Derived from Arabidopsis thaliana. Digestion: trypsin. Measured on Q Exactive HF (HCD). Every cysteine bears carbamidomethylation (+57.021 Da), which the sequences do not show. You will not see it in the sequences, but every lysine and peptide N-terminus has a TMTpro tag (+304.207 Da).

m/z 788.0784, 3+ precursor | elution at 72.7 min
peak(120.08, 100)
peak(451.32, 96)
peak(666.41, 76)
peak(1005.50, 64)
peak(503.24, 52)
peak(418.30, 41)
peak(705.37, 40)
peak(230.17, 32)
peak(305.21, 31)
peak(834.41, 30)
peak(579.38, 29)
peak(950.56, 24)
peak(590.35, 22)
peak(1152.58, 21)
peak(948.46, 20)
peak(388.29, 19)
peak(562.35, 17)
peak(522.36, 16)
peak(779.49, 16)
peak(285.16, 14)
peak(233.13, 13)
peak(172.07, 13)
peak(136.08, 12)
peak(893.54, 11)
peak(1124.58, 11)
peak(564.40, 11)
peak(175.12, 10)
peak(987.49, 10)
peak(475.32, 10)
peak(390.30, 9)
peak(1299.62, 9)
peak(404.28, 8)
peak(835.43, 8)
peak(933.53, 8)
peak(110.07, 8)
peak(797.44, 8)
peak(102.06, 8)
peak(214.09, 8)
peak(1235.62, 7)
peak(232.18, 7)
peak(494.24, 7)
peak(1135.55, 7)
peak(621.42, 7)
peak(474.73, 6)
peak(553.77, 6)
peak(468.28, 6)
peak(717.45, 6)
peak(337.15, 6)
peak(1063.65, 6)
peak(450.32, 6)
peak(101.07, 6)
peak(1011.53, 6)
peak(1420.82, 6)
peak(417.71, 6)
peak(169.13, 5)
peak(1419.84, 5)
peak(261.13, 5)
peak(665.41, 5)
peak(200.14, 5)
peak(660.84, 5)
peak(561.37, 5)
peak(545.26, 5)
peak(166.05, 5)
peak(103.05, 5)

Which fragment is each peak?
- y1 +K, 451.32
- y2 +Q, 579.38
- y3 +S, 666.41
- y4 +L, 779.49
- y5 +N, 893.54
- y6 +G, 950.56
- y7 +I, 1063.65
- b1 +I, 418.30
- b2 +G, 475.32
- b3 +D, 590.35
- b4 +D, 705.37
- b5 +E, 834.41
- b6 +N, 948.46
- y2-H2O, 561.37
- y6-NH3, 933.53
- a1, 390.30
- a3, 562.35
- internal NG, 172.07
- internal M[Oxidation]I-CO, 233.13
- internal M[Oxidation]I, 261.13
- internal IGN, 285.16
- Q immonium, 101.07
- E immonium, 102.06
- F immonium, 120.08
- tag ion, 305.21

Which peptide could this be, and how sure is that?
1) IGDDENGFM[Oxidation]IGNLSQK 0.99

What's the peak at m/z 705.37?
m/z 705.37, ion b4, the first 4 residues (IGDD), charge 1+.

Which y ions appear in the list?
y1, y2, y3, y4, y5, y6 and y7.

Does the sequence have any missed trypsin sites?
No site was missed.